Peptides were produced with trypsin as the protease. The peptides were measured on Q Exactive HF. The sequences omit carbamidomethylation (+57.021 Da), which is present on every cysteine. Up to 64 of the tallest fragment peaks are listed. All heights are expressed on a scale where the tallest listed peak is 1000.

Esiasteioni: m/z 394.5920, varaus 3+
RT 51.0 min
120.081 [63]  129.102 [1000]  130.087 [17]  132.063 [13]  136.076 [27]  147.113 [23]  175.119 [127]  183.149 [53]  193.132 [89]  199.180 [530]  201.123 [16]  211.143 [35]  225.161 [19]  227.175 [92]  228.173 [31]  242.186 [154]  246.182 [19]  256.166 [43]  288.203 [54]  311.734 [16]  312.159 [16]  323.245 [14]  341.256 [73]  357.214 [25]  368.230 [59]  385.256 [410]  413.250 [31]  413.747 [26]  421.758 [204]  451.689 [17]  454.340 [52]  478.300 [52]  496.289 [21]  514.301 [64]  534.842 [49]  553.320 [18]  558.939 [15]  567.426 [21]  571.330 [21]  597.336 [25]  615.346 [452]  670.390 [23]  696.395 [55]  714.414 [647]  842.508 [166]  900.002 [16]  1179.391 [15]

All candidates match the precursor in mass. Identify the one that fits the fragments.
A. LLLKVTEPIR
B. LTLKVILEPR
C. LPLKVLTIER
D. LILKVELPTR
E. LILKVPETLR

Answer: A (LLLKVTEPIR).

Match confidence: 0.99
Peaks accounted for: 175.12 -> y1, 183.15 -> internal PI-CO, 193.13 -> y3++, 199.18 -> a2, 201.12 -> internal VT, 211.14 -> internal PI, 227.18 -> b2, 242.19 -> internal LK, 288.20 -> y2, 341.26 -> internal LKV, 368.23 -> y3-NH3, 385.26 -> y3, 421.76 -> y7++, 454.34 -> internal LLKV, 478.30 -> y8++, 496.29 -> y4-H2O, 514.30 -> y4, 534.84 -> y9++, 567.43 -> b5, 597.34 -> y5-H2O, 615.35 -> y5, 714.41 -> y6, 842.51 -> y7